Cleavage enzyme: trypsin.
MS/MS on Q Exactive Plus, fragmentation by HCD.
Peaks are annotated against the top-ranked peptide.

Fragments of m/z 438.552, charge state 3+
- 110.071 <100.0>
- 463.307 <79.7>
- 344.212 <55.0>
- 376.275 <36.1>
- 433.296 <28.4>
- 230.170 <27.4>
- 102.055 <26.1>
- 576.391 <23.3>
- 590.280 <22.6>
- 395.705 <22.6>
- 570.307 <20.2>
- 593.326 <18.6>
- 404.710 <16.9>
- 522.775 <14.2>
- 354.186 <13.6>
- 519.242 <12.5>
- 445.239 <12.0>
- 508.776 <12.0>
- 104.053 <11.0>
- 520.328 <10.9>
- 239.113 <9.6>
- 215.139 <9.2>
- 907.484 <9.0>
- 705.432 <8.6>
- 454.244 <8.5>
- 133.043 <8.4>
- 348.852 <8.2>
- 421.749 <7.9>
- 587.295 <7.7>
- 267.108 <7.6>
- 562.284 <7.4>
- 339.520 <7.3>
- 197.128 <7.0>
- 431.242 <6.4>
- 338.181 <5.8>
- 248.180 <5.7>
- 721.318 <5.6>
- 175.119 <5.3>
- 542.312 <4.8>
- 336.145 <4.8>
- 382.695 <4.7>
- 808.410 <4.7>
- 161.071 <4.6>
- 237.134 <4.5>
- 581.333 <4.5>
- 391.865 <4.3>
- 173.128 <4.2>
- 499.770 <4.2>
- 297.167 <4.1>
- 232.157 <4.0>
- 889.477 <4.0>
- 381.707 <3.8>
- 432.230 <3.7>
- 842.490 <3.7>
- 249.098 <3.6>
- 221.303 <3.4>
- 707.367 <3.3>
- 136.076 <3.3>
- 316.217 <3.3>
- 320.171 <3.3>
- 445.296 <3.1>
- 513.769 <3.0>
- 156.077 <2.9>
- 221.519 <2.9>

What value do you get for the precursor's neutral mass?
1312.634 Da [(m/z − 1.00728) × 3].

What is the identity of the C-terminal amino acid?
Lysine [K].

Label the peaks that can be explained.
{"Imm-E": 102.06, "Imm-M": 104.05, "Imm-C(cam)": 133.04, "intact tag": 230.17, "y3++": 297.17, "y1": 376.28, "y2": 433.30, "b2": 519.24, "a3": 562.28, "b3": 590.28, "y3": 593.33, "b4": 721.32}

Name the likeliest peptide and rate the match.
(tmt)-EC(cam)AMC(cam)GK(tmt) - 0.99
Further peaks fit a co-eluting peptide: (tmt)-NPEHTVHELSK(tmt) (4+), giving y2 463.31, b3 570.31, y3 576.39, y4 705.43, b4 707.37, b5 808.41, y5 842.49, b6 907.48